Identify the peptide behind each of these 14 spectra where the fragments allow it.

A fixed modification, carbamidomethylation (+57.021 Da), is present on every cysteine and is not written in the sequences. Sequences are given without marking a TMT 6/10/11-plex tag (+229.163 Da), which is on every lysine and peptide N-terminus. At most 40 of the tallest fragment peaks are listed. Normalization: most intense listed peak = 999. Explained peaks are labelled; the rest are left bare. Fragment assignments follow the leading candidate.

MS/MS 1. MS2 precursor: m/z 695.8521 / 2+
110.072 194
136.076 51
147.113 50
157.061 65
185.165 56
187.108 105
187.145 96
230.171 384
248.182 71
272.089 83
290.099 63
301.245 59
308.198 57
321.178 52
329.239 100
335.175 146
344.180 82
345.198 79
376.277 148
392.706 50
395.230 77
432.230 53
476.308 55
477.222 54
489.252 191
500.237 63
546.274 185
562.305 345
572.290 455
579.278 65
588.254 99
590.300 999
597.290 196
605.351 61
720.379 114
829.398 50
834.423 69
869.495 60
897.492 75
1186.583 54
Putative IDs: none found

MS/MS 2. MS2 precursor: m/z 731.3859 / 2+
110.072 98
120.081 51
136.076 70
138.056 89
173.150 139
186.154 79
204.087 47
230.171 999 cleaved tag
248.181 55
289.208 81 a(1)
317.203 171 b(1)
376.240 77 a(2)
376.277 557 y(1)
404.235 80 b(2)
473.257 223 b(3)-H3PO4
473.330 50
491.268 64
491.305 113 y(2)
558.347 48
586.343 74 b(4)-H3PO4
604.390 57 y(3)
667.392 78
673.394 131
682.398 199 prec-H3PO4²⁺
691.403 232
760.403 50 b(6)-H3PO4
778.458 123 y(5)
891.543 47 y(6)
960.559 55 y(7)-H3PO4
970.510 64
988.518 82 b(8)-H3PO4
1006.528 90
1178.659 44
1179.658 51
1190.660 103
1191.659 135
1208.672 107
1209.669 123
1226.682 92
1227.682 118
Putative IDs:
1. SSS(+79.97)ISSIDK | very likely, 90%
2. SSSIS(+79.97)SIDK | long shot, 5%

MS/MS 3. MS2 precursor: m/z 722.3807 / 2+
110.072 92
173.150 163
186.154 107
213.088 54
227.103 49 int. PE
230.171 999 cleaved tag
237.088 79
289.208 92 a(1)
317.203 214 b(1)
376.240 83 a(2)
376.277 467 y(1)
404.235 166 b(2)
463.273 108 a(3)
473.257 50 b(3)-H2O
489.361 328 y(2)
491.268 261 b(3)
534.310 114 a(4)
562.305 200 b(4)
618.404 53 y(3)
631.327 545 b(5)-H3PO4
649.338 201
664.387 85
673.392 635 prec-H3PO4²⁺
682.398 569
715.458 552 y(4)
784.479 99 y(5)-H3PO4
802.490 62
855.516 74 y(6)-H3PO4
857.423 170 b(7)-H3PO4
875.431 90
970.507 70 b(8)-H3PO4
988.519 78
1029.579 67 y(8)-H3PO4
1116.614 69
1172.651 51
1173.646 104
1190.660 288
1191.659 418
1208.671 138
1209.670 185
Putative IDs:
1. SSSAS(+79.97)PELK | near certain, 99%

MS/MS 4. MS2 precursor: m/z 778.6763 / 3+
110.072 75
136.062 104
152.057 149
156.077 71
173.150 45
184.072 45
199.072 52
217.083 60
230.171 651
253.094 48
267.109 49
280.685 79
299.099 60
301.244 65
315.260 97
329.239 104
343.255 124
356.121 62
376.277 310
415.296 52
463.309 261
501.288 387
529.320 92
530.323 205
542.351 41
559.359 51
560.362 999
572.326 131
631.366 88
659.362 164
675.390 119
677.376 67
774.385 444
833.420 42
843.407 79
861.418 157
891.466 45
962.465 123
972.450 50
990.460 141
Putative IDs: unassigned

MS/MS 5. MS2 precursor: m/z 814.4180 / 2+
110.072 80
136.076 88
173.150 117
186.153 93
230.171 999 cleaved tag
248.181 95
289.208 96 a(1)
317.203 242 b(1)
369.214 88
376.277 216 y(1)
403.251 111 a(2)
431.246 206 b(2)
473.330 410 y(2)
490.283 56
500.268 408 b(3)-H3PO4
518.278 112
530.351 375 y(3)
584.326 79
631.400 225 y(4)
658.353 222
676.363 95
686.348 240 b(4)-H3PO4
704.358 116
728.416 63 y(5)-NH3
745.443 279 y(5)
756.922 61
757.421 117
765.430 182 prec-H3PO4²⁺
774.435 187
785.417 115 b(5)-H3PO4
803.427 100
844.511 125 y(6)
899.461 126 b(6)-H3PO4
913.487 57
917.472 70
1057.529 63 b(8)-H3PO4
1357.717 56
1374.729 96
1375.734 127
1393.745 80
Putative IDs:
1. SNS(+79.97)WVNTGPK | near certain, 99%

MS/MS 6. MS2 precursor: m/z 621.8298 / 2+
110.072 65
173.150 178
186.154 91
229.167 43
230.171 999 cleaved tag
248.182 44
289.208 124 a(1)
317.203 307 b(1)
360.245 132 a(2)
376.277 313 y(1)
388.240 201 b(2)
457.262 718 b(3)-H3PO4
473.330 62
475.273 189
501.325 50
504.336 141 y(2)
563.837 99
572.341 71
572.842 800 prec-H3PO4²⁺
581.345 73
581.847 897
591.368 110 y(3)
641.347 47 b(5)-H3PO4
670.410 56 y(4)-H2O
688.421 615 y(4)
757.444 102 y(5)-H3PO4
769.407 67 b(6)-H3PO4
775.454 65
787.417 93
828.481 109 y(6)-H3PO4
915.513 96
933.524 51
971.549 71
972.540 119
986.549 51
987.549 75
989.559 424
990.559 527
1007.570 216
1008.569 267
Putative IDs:
1. SAS(+79.97)PSQK | near certain, 98%

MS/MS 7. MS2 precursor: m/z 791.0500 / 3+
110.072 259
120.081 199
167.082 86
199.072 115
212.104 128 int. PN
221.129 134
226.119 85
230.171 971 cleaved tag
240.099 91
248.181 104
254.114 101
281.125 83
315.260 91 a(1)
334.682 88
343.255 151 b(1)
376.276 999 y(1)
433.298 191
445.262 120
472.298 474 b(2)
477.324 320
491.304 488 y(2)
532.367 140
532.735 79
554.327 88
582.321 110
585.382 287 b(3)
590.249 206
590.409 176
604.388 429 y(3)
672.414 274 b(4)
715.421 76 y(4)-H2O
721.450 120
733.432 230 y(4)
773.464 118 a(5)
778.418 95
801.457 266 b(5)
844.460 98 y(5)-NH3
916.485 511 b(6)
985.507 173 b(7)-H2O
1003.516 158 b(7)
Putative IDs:
1. LELSEDSPNS(+79.97)EQELDK | likely, 75%
2. LELSEDS(+79.97)PNSEQELDK | long shot, 20%

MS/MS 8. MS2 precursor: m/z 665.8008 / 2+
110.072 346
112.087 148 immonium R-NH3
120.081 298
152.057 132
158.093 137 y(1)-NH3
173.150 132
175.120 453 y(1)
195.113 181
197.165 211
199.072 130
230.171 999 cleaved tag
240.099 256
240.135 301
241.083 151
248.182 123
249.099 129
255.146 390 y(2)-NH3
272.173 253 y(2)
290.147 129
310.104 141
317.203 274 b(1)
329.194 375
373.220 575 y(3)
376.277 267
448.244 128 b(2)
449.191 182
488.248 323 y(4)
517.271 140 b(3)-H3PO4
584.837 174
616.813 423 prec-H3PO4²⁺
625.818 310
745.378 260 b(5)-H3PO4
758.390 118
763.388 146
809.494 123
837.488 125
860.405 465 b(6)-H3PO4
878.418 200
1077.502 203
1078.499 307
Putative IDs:
1. SMS(+79.97)IDDTPR | near certain, 99%

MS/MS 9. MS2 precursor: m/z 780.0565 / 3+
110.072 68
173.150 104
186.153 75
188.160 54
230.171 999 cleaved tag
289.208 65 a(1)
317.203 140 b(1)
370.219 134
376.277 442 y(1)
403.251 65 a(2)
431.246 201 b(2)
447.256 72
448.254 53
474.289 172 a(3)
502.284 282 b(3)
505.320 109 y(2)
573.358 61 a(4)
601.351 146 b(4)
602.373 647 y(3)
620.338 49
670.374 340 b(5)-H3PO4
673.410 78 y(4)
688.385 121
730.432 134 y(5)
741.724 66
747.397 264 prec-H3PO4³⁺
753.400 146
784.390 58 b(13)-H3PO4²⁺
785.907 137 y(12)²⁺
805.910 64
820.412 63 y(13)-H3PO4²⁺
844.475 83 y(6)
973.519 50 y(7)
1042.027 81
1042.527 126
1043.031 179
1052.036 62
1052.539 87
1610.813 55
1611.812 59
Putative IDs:
1. SNAVS(+79.97)PTRNEENGAPEK | very likely, 85%
2. SNAVSPT(+79.97)RNEENGAPEK | long shot, 15%

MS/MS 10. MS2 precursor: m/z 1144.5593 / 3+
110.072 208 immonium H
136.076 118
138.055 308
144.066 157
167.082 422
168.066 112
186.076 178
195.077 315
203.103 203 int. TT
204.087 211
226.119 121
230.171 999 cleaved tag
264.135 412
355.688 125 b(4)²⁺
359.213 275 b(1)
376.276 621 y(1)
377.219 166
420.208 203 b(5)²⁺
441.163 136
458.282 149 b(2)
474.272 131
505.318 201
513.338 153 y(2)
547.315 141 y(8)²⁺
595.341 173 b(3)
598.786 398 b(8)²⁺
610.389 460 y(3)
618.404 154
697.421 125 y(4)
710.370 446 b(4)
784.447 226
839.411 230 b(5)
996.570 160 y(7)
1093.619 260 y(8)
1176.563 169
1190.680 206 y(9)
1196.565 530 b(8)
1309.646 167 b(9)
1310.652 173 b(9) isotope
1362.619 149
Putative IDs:
1. EVHDELEDLPS(+79.97)PPPPLS(+79.97)PPPTTSPHK | near certain, 99%

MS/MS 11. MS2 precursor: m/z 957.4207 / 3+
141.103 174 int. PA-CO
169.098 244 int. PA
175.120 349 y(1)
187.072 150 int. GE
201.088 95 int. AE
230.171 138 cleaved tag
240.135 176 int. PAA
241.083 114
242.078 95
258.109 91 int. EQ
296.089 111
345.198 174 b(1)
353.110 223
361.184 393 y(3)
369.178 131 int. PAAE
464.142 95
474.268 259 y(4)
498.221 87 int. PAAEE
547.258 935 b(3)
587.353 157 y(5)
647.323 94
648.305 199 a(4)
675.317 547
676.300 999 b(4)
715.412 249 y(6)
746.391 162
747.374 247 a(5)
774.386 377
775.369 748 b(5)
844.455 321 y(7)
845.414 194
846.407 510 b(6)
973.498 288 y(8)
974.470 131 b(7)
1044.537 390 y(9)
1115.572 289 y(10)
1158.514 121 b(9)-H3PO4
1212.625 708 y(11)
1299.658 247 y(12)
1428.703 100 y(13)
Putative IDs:
1. DSDQ(+0.98)VAQS(+79.97)DGEESPAAEEQLLGER | likely, 75%
2. DSDQVAQ(+0.98)S(+79.97)DGEESPAAEEQLLGER | long shot, 20%

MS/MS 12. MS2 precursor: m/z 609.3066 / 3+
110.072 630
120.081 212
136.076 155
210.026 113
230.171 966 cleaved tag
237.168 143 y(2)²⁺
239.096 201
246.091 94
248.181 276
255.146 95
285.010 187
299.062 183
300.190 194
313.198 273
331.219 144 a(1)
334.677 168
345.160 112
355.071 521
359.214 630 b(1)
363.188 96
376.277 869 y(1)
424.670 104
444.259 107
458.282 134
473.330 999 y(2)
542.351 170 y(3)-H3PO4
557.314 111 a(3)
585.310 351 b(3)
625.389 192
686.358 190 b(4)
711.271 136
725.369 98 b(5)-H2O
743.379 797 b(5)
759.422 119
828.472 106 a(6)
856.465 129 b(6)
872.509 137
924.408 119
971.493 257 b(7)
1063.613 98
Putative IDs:
1. EPETGLDNTS(+79.97)PK | very likely, 95%

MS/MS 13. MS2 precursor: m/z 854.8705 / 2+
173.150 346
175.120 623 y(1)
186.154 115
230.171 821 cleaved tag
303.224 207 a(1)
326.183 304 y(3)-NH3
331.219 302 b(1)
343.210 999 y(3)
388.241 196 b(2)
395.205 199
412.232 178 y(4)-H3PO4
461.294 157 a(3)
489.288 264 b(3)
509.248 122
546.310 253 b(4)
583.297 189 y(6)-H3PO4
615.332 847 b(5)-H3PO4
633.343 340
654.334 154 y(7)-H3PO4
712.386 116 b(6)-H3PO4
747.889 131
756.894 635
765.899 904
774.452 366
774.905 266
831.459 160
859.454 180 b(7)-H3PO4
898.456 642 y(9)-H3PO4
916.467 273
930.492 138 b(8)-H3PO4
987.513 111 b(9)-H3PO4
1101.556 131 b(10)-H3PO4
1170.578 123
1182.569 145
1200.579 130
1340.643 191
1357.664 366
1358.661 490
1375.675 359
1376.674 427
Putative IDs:
1. TGTGS(+79.97)PFAGNS(+79.97)PAR | near certain, 99%

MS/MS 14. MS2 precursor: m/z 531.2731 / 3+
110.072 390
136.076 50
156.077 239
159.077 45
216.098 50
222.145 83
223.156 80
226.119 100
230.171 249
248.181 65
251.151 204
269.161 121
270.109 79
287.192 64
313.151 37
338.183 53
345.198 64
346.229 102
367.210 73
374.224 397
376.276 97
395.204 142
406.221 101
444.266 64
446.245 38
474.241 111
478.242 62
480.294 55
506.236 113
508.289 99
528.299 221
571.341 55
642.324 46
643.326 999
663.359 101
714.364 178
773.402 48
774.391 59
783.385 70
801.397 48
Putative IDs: unidentified

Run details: Sample origin: Mus musculus. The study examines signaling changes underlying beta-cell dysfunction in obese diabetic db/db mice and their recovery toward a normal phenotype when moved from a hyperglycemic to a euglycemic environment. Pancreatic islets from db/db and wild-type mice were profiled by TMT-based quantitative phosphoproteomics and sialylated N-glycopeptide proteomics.